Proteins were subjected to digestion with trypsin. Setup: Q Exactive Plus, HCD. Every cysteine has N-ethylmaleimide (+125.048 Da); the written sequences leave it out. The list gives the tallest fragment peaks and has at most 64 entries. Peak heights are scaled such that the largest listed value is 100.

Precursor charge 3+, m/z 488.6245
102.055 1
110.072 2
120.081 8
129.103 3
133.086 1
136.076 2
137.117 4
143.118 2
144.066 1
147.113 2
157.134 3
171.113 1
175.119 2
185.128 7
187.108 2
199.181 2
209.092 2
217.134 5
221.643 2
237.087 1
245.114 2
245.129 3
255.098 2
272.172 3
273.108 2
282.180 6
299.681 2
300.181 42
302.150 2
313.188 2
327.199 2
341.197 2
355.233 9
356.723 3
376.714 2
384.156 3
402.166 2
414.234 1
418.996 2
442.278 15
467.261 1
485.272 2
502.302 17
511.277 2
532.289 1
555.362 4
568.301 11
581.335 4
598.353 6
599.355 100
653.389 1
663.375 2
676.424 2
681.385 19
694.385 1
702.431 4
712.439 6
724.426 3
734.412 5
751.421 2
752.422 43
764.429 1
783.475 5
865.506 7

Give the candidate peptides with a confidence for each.
K(+8)MTAAGLALPFGLR(+10)
Match probability: 99%
Lower-ranked matches: none

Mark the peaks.
120.081 (immonium F) | 143.118 (internal-GL-CO) | 171.113 (internal-GL) | 185.128 (y1+) | 217.134 (internal-PF-CO) | 245.129 (internal-PF) | 282.180 (internal-ALP) | 300.181 (y5++) | 302.150 (internal-PFG) | 313.188 (internal-AAGL) | 341.197 (b7++) | 355.233 (y3+) | 356.723 (y6++) | 376.714 (b8++) | 485.272 (y4-NH3+) | 502.302 (y4+) | 511.277 (b5+) | 568.301 (b6+) | 599.355 (y5+) | 653.389 (a7+) | 663.375 (b7-H2O+) | 681.385 (b7+) | 712.439 (y6+) | 724.426 (a8+) | 734.412 (b8-H2O+) | 752.422 (b8+) | 783.475 (y7+) | 865.506 (b9+)

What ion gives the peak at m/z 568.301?
The peak at m/z 568.301 is b6+: the first 6 residues (KMTAAG), charge 1+.

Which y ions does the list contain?
y1, y3, y4, y5, y6 and y7.

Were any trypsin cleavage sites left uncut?
Count: 0.

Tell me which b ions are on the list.
b5, b6, b7, b8 and b9.